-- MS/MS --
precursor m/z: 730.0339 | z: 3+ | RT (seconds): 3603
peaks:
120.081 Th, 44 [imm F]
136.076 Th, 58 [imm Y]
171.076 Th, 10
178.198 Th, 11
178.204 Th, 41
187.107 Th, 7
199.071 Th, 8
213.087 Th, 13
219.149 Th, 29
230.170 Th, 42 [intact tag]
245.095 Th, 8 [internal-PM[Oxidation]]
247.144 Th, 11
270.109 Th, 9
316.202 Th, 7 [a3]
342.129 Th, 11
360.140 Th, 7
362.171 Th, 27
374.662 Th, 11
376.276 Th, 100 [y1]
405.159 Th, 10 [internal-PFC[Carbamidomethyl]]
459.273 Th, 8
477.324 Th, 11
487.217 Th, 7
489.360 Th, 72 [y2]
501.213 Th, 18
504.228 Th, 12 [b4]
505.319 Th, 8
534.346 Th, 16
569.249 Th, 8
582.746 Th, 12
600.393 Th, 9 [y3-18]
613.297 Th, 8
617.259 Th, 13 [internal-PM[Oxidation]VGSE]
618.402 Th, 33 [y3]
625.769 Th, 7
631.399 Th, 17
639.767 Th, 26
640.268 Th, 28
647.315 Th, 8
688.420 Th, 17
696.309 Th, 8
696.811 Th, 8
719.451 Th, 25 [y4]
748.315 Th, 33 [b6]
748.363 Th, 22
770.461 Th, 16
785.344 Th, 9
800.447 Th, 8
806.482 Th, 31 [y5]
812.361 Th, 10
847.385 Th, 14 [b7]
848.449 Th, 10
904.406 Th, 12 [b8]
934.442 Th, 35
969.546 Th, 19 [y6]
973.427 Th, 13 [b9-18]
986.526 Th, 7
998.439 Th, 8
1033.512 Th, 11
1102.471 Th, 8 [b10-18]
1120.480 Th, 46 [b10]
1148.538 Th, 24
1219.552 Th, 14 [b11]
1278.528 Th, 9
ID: VPFC[Carbamidomethyl]PM[Oxidation]VGSEVYSTEIK[TMT6plex]
Est. probability: 95%
Mods: carbamidomethylation on C4, oxidation on M6 and a TMT 6/10/11-plex tag on K17
Formula: C95[13C]4H155N20[15N]O30S2
Monoisotopic mass: 2187.0795 Da
Explained intensity: 52%
Cleavages seen: 11 of 16
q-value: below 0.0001
Precursor neutral mass: 2187.080 Da

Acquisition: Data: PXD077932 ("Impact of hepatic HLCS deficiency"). This sample is of Mus musculus origin. Conditions of this sample: run type: fraction series; material: liver; genotype: Hlcs floxed; time: 24 h fasted; tmt mix: eGFP-injected control and iCre-injected Hlcs liver knockout; fraction: 15. The digest was prepared with trypsin. Mass spectrometer: Orbitrap Fusion Lumos. Fragmentation method: HCD.